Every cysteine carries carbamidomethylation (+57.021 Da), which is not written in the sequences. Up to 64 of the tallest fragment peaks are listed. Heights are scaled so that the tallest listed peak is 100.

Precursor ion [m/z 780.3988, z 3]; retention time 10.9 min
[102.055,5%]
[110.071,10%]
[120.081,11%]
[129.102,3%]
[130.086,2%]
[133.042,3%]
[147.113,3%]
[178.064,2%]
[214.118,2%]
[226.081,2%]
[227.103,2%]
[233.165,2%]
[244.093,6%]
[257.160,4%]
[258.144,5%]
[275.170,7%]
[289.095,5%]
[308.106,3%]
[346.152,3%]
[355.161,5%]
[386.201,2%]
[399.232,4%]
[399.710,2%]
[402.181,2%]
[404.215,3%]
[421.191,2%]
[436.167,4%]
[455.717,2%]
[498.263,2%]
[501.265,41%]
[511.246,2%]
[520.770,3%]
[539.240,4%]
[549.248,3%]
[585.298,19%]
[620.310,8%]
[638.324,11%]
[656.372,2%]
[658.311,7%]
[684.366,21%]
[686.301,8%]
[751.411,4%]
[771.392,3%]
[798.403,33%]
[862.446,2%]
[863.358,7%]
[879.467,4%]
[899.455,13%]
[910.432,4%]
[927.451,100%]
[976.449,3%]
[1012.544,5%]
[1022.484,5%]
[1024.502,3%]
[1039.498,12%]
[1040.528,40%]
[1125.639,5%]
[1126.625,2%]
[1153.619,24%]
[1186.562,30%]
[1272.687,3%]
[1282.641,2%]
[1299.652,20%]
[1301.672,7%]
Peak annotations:
mz,ion
147.113,y1+
275.170,y2+
404.215,y3+
501.265,y4+
638.324,y5+
751.411,y6+
879.467,y7+
1039.498,y8+
1186.562,y9+
1299.652,y10+
771.392,y12++
399.232,b3+
585.298,b5+
684.366,b6+
798.403,b7+
399.710,b7++
927.451,b8+
1040.528,b9+
520.770,b9++
1153.619,b10+
129.102,y1-H2O+
130.086,y1-NH3+
257.160,y2-H2O+
258.144,y2-NH3+
386.201,y3-H2O+
620.310,y5-H2O+
862.446,y7-NH3+
1022.484,y8-NH3+
511.246,y8-H2O++
910.432,b8-NH3+
455.717,b8-NH3++
1024.502,b17-NH3++
656.372,a6+
899.455,a8+
1012.544,a9+
214.118,int(VN)
226.081,int(NE-H2O)
227.103,int(PE)
244.093,int(NE)
289.095,int(CQ)
308.106,int(FC)
355.161,int(PEQ)
402.181,int(CQL)
421.191,int(LFC)
436.167,int(FCQ)
539.240,int(CQLH)
549.248,int(LFCQ)
102.055,immonium E
110.071,immonium H
120.081,immonium F
133.042,immonium C(cam)
Best match: RIEGEVNEILFCQLHPEQK
How sure: secure
Calculated monoisotopic mass: 2338.1740 Da
Error: +0.3 ppm
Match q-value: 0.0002
Order not shown by the fragments: R1-E3, G4-E5

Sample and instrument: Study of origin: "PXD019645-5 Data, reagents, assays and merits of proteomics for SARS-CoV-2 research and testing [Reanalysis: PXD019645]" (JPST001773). Cleavage enzyme: trypsin. The peptides were measured on Orbitrap Fusion Lumos.